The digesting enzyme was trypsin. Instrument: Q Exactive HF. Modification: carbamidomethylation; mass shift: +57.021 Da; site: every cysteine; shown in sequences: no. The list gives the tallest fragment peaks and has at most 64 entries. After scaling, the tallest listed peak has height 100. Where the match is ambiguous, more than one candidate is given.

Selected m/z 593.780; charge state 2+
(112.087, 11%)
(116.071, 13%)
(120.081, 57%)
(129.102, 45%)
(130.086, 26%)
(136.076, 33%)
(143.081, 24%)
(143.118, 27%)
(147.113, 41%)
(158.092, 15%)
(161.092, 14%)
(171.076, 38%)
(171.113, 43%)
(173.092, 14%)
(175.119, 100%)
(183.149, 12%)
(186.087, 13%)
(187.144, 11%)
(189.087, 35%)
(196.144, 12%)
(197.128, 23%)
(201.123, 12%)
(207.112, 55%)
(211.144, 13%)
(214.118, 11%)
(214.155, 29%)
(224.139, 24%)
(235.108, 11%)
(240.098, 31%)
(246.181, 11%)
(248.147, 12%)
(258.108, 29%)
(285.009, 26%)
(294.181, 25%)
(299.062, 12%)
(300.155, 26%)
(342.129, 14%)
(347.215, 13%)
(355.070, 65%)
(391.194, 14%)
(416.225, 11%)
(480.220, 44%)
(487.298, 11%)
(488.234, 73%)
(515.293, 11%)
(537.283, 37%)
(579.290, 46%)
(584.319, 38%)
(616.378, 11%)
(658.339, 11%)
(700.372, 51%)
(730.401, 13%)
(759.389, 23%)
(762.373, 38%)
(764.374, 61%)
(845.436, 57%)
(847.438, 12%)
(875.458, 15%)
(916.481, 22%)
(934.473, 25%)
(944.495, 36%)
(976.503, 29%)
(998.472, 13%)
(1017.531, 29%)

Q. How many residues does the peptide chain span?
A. 11 amino acid residues.

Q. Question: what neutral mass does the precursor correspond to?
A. Take the m/z, subtract 1.00728, multiply what remains by 2, and you get 1185.545 Da.

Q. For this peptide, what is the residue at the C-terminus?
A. Arginine, R.

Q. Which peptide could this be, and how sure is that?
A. STSFGQVTM(+15.99)GR (confidence 0.99)

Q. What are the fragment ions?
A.
* 175.12 = y1
* 480.22 = y4
* 579.29 = y5
* 764.37 = y7
* 998.47 = y9
* 189.09 = b2
* 158.09 = y1-NH3
* 416.23 = y4-CH4SO
* 515.29 = y5-CH4SO
* 700.37 = y7-CH4SO
* 847.44 = y8-CH4SO
* 934.47 = y9-CH4SO
* 171.08 = b2-H2O
* 258.11 = b3-H2O
* 161.09 = a2
* 112.09 = imm. R-NH3
* 120.08 = imm. F